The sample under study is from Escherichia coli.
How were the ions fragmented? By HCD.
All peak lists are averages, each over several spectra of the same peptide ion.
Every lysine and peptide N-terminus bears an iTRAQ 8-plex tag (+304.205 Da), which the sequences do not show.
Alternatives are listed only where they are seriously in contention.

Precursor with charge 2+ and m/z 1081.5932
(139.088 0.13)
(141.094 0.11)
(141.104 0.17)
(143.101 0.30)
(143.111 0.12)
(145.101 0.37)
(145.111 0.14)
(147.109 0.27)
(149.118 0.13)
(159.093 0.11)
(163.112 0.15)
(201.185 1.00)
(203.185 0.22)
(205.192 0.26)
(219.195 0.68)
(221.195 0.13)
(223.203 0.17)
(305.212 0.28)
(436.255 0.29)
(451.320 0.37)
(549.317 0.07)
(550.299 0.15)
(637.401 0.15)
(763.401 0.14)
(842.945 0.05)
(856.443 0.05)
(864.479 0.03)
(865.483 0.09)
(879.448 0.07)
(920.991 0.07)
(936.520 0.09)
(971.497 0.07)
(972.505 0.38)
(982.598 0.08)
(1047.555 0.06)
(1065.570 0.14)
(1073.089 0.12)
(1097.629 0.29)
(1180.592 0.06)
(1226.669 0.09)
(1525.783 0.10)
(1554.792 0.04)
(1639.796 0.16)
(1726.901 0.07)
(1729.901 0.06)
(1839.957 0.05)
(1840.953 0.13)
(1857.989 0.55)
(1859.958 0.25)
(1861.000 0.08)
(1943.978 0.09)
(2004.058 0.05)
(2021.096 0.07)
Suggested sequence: MNKDEAGGNWK
Certainty: confident
Formula: C73[13C]21H152N25[15N]3O27S
Calculated mass: 2161.1718 Da
Share of listed intensity explained: 28%
Order taken from the database: G7-N9
Ions assigned: 159.093 immonium W, 305.212 intact tag, 436.255 b1, 451.320 y1, 550.299 b2, 637.401 y2, 763.401 b9++, 856.443 b10++, 865.483 y5, 936.520 y6, 982.598 b3, 1047.555 y7-H2O, 1065.570 y7, 1073.089 parent-NH3++, 1097.629 b4, 1180.592 y8, 1226.669 b5, 1525.783 b9